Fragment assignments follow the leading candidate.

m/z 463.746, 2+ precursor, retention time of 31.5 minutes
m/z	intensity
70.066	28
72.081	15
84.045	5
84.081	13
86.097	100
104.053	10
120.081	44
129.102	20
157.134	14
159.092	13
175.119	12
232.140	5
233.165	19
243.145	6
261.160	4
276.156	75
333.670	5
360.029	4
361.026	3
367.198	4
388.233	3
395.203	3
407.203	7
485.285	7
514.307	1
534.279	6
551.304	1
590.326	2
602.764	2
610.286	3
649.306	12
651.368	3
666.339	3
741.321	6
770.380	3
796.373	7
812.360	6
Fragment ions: 175.12 is y1 +R, 232.14 is y2 +G, 551.30 is y4 +YR, 276.16 is y4²⁺, 666.34 is y5 +D, 333.67 is y5²⁺, 407.20 is y6²⁺ +F, 261.16 is b2 +LF, 534.28 is y4-NH3, 649.31 is y5-NH3, 796.37 is y6-NH3, 233.17 is a2, 86.10 is L/I immonium, 120.08 is F immonium
Potential peptides: {"LFDYRGR": 0.90}
Mods: none
Matched intensity: 64%
Bonds covered: 5 of 6
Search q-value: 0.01
Protein: RNA-binding protein Raly (Raly, Q64012)
Location: 127-133
Neutral mass: 925.477 Da
Probable second peptide in the scan: IAMDQYGK, charge 2, m/z 463.23; its peaks: 367.20 is y3, 610.29 is y5, 741.32 is y6, 812.36 is y7

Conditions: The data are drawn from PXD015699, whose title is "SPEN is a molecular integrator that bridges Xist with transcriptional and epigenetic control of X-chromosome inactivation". The sample was taken from Mus musculus. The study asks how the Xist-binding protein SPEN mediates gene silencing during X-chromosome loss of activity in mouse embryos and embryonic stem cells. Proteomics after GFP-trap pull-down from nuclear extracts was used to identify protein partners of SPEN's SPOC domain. Protein digestion was performed with trypsin. Measured on Q Exactive HF-X (HCD).